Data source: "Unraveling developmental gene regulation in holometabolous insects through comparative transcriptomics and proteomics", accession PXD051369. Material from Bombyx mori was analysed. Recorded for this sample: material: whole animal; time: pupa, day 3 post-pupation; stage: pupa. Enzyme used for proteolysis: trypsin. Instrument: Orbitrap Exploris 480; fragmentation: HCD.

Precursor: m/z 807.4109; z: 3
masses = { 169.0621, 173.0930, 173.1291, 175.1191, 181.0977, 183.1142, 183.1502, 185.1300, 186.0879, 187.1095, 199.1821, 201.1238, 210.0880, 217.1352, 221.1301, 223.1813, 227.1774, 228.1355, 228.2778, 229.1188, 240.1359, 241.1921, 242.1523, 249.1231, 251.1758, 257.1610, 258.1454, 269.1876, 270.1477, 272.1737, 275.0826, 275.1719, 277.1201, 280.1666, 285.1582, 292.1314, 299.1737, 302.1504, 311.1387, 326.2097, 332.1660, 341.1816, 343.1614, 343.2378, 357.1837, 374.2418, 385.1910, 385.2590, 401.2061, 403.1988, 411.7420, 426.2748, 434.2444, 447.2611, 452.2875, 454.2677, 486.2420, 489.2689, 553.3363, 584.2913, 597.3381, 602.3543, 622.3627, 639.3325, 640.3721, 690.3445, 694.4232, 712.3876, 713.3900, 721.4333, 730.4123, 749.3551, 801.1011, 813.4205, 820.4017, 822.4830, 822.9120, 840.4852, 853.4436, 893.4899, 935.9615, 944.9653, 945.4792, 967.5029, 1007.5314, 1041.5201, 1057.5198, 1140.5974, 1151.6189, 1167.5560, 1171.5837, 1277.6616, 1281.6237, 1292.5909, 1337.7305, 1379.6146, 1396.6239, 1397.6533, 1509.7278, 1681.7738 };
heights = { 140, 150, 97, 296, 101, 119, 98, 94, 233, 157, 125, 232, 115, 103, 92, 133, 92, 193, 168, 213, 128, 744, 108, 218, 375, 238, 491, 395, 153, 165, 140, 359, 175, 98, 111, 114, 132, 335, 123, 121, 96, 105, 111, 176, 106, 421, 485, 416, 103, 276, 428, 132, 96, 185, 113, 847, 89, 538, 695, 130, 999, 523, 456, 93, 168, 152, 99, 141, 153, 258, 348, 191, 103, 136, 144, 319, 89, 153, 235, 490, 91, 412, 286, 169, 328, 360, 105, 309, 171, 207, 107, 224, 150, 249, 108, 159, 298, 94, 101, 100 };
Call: (+42.01)-LLGQVSVTALDNC(+57.02)NYQLDVQK
Assignment confidence: good
Monoisotopic mass: 2419.2053 Da; Precursor mass error: +2.3 ppm; Matched intensity: 52%; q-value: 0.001; Residues the ladder does not order: L1-L2, D11-N12, Q20-K21
Explained peaks:
m/z 173.0930: int(TA)
m/z 173.1291: int(VT-CO)
m/z 183.1142: int(VT-H2O)
m/z 185.1300: int(AL)
m/z 186.0879: int(GQ)
m/z 187.1095: int(VS)
m/z 201.1238: int(VT)
m/z 228.1355: int(QV)
m/z 229.1188: int(LD)
m/z 241.1921: a2
m/z 242.1523: int(QL)
m/z 251.1758: b2-H2O
m/z 257.1610: y2-H2O
m/z 258.1454: y2-NH3
m/z 269.1876: b2
m/z 275.0826: int(NC(+57.02))
m/z 275.1719: y2
m/z 285.1582: int(GQV)
m/z 292.1314: int(YQ)
m/z 299.1737: int(LGQ)
m/z 326.2097: b3
m/z 343.1614: int(LDN)
m/z 374.2418: y3
m/z 401.2061: int(TALD)
m/z 426.2748: a4
m/z 454.2677: b4
m/z 489.2689: y4
m/z 553.3363: b5
m/z 602.3543: y5
m/z 622.3627: b6-H2O
m/z 640.3721: b6
m/z 713.3900: y6-NH3
m/z 721.4333: b7-H2O
m/z 730.4123: y6
m/z 822.4830: b8-H2O
m/z 840.4852: b8
m/z 893.4899: y7
m/z 1007.5314: y8
m/z 1167.5560: y9
m/z 1379.6146: y11-NH3
m/z 1396.6239: y11
m/z 1509.7278: y12
m/z 1681.7738: y14